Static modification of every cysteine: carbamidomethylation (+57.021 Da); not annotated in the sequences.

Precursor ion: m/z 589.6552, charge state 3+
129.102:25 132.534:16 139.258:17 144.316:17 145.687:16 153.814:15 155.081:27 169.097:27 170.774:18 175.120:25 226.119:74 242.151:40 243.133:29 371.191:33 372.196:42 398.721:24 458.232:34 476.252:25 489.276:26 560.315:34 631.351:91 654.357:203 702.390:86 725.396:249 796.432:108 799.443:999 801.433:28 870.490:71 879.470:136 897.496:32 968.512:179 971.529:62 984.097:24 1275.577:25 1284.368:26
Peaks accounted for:
y1 175.120
y4 489.276
y5 560.315
y6 631.351
y7 702.390
y8 799.443
y9 870.490
y10 971.529
b4 458.232
b6 654.357
b7 725.396
b8 796.432
b8(2+) 398.721
b10 968.512
b9-H2O 879.470
b10-NH3(2+) 476.252
int. AP 169.097
int. VAA 242.151
Candidate peptides:
1. RVDSPVAATAPAAAEGKR, probability 99%
Elemental formula: C74H127N25O25
Theoretical neutral mass: 1765.9435 Da
Precursor mass error: +0.2 ppm
Matched intensity: 84%
Cleavages seen: 11 of 17
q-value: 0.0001
Measured neutral mass: 1765.944 Da

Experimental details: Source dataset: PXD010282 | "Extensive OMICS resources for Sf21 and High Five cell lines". The study's record names Spodoptera frugiperda and Trichoplusia ni. Conditions of this sample: strain: High Five; material: cells; extract: tryptic peptides, high pH reversed-phase prefractionated; method: MaxQuant Andromeda peak list, HCD FTMS. Digestion enzyme: trypsin. Note that fragments of known charge are reported as if singly charged.